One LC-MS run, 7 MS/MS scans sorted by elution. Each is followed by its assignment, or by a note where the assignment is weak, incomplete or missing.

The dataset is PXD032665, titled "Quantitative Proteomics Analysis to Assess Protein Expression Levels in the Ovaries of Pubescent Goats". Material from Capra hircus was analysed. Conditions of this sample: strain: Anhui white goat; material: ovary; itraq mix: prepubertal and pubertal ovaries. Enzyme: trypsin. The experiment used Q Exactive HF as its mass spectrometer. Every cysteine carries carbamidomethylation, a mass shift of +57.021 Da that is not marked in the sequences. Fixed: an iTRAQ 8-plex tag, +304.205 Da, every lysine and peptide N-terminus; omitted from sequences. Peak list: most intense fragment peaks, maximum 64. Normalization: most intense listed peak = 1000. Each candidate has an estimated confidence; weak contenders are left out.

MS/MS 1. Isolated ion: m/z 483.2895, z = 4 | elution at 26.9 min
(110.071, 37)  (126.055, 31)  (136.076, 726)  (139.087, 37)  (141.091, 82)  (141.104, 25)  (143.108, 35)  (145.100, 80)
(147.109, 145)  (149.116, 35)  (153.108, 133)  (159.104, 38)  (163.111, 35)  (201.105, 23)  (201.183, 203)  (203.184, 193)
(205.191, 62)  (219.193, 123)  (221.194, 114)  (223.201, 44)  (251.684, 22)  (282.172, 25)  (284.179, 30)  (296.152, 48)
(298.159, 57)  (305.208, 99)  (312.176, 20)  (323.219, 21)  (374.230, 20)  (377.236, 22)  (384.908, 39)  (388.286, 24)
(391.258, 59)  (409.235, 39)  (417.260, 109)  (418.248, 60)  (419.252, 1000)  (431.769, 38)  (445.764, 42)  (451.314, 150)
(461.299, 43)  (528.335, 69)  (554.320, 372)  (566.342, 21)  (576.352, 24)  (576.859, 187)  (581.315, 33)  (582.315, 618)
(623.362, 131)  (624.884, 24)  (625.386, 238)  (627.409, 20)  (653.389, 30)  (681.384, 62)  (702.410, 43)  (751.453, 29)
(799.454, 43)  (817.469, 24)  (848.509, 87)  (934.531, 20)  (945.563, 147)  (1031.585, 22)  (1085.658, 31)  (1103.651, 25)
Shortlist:
  NYVPPKGDK, probability 0.99
Ions assigned: 451.314: y1; 566.342: y2; 623.362: y3; 528.335: y4^2+; 576.859: y5^2+; 384.908: y5^3+; 625.386: y6^2+; 417.260: y6^3+; 419.252: b1; 582.315: b2; 681.384: b3; 391.258: a1; 554.320: a2; 653.389: a3; 627.409: internal-PPK; 799.454: internal-PPKGD; 136.076: imm. Y; 305.208: intact tag

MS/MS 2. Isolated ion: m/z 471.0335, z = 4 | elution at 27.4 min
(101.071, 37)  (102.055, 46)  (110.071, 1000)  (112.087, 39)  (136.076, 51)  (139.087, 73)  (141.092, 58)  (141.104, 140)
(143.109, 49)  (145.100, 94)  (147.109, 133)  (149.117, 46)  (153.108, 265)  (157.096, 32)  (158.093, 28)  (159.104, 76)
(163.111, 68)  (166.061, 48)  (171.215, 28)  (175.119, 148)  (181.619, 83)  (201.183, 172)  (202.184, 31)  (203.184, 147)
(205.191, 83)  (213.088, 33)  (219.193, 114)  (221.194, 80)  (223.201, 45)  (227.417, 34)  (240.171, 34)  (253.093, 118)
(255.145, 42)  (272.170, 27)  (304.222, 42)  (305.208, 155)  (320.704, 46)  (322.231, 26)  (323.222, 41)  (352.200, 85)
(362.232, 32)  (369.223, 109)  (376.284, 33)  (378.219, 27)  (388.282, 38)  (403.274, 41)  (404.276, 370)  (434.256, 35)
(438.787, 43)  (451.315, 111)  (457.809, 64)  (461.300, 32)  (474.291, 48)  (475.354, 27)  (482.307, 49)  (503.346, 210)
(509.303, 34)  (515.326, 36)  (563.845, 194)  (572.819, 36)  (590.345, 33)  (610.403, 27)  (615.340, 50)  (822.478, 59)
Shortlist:
  VVHDPDKLPPR, probability 0.99
Ions assigned: 175.119: y1; 272.170: y2; 369.223: y3; 482.307: y4; 457.809: y5^2+; 515.326: y6^2+; 563.845: y7^2+; 404.276: b1; 503.346: b2; 320.704: b3^2+; 378.219: b4^2+; 158.093: y1-NH3; 255.145: y2-NH3; 352.200: y3-NH3; 376.284: a1; 475.354: a2; 213.088: internal-DP; 253.093: internal-HD; 110.071: imm. H; 112.087: imm. R-NH3

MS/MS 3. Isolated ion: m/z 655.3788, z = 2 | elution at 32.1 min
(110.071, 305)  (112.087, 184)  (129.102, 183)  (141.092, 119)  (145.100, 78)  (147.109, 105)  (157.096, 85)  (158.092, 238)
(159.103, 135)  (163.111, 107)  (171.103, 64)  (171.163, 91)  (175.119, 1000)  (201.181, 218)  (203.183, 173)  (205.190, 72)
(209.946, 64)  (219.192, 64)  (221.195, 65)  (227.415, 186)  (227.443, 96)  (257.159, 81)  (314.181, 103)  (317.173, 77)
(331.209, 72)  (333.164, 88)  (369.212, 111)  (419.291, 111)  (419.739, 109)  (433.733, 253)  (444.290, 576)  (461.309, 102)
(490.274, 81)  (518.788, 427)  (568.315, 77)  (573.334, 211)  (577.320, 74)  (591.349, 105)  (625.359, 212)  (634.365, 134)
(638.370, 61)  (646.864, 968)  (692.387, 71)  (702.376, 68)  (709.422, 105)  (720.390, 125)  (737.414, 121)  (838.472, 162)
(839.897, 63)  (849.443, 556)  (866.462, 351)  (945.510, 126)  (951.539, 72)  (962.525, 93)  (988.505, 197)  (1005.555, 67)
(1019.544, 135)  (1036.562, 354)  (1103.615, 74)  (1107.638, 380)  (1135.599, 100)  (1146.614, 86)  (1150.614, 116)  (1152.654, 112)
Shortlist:
  RFEELGVR, probability 0.99
Ions assigned: 175.119: y1; 331.209: y3; 444.290: y4; 573.334: y5; 702.376: y6; 849.443: y7; 461.309: b1; 737.414: b3; 866.462: b4; 433.733: b4^2+; 490.274: b5^2+; 1036.562: b6; 518.788: b6^2+; 568.315: b7^2+; 158.092: y1-NH3; 257.159: y2-NH3; 314.181: y3-NH3; 591.349: b2-NH3; 720.390: b3-NH3; 962.525: b5-NH3; 1019.544: b6-NH3; 709.422: a3; 838.472: a4; 646.864: prec-NH3^2+; 129.102: internal-GV-CO; 157.096: internal-GV; 112.087: imm. R-NH3

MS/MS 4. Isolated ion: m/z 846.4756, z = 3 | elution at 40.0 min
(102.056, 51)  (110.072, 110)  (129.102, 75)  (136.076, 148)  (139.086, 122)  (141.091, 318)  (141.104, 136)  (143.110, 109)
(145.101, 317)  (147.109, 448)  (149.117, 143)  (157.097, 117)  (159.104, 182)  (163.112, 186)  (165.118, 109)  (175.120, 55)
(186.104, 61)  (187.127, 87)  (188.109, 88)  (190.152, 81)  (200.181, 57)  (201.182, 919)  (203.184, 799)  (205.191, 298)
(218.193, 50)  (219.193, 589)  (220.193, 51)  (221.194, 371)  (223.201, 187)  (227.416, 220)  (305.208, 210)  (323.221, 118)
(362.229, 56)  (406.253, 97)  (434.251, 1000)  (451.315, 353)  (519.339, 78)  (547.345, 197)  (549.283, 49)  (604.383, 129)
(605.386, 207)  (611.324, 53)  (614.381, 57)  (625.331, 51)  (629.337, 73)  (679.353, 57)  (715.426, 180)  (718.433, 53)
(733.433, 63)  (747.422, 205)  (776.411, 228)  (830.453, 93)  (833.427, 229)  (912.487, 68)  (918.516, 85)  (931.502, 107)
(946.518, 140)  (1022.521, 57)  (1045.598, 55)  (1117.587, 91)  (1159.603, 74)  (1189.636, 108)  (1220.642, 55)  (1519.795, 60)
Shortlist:
  EIGGDGIKDITDTYK, probability 0.99
Ions assigned: 451.315: y1; 614.381: y2; 715.426: y3; 830.453: y4; 931.502: y5; 1159.603: y7; 434.251: b1; 547.345: b2; 776.411: b5; 833.427: b6; 946.518: b7; 747.422: b9^2+; 406.253: a1; 519.339: a2; 918.516: a7; 718.433: internal-DGIK; 102.056: imm. E; 136.076: imm. Y

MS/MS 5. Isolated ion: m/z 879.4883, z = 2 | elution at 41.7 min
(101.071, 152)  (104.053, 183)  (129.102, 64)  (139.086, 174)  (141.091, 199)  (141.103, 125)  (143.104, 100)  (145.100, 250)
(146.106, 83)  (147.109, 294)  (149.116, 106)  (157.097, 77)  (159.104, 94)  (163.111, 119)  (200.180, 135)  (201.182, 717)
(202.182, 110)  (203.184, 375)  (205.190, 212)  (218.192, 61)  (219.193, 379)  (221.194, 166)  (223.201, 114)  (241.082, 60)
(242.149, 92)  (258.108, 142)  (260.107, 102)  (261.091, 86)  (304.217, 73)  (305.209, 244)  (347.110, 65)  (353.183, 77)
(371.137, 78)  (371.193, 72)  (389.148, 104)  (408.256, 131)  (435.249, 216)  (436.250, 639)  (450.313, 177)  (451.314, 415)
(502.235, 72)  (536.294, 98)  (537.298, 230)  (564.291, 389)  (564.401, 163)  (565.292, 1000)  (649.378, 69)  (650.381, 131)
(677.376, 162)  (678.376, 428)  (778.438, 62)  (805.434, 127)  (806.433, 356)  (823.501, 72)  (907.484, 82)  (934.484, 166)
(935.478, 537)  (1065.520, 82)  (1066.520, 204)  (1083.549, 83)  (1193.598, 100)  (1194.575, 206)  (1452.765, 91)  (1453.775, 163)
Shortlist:
  MEIQEMQLK, probability 0.50
  MELQEMQLK, probability 0.50
Ions assigned (first sequence): 451.314: y1; 564.401: y2; 823.501: y4; 436.250: b1; 565.292: b2; 678.376: b3; 806.433: b4; 935.478: b5; 1066.520: b6; 1194.575: b7; 408.256: a1; 537.298: a2; 650.381: a3; 778.438: a4; 907.484: a5; 353.183: internal-EIQ-H2O; 371.137: internal-QEM-H2O; 371.193: internal-EIQ; 389.148: internal-QEM; 101.071: imm. Q; 104.053: imm. M; 305.209: intact tag

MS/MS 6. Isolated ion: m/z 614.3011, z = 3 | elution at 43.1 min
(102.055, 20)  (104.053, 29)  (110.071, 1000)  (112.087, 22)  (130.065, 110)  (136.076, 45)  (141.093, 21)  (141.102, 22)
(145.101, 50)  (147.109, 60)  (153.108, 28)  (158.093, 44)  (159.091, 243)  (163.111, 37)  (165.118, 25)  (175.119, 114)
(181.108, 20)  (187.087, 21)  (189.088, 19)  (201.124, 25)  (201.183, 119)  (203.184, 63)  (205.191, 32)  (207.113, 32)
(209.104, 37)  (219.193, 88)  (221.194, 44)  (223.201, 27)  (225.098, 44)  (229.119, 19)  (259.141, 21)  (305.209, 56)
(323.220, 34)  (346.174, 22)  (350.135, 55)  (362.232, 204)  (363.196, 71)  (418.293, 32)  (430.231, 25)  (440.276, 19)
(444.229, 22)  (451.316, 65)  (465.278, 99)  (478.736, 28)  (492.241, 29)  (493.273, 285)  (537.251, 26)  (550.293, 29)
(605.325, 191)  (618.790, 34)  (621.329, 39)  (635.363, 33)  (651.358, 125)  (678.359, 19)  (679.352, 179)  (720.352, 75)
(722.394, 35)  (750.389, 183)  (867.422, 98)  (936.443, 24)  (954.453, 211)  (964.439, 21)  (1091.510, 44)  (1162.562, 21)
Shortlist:
  GMWAHSFDLESTR, probability 0.99
Ions assigned: 175.119: y1; 363.196: y3; 492.241: y4; 605.325: y5; 720.352: y6; 867.422: y7; 954.453: y8; 1091.510: y9; 362.232: b1; 493.273: b2; 679.352: b3; 750.389: b4; 444.229: b5^2+; 618.790: b8^2+; 158.093: y1-NH3; 259.141: y2-NH3; 346.174: y3-NH3; 936.443: y8-H2O; 537.251: y9-H2O^2+; 478.736: b6-H2O^2+; 465.278: a2; 651.358: a3; 722.394: a4; 181.108: internal-AH-CO; 189.088: internal-ST; 201.124: internal-DL-CO; 209.104: internal-AH; 225.098: internal-HS; 229.119: internal-DL; 350.135: internal-SFD; 102.055: imm. E; 104.053: imm. M; 110.071: imm. H; 112.087: imm. R-NH3; 159.091: imm. W

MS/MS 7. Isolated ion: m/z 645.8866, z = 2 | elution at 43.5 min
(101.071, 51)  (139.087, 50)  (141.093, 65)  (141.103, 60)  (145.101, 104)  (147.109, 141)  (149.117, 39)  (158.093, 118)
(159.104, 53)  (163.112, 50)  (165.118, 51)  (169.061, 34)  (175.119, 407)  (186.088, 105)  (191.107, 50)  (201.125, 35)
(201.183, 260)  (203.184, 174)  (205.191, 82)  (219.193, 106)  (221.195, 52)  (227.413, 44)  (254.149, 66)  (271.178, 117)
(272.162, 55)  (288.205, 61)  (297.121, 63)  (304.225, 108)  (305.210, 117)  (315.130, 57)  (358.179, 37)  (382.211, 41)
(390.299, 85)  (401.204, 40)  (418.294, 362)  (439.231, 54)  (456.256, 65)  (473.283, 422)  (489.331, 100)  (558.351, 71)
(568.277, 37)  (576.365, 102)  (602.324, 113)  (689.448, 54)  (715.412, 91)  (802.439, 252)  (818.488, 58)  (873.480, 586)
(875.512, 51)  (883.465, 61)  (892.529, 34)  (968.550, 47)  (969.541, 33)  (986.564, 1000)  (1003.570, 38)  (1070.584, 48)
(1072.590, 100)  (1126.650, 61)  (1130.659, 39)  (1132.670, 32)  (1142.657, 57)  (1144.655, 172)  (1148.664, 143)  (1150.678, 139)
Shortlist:
  LASLEGQIR, probability 0.99
Ions assigned: 175.119: y1; 288.205: y2; 473.283: y4; 602.324: y5; 715.412: y6; 802.439: y7; 873.480: y8; 418.294: b1; 489.331: b2; 576.365: b3; 689.448: b4; 818.488: b5; 875.512: b6; 1003.570: b7; 158.093: y1-NH3; 271.178: y2-NH3; 456.256: y4-NH3; 558.351: b3-H2O; 390.299: a1; 186.088: internal-GQ; 201.125: internal-SL; 254.149: internal-ASL-H2O; 272.162: internal-ASL; 297.121: internal-EGQ-H2O; 315.130: internal-EGQ; 401.204: internal-ASLE; 101.071: imm. Q; 305.210: intact tag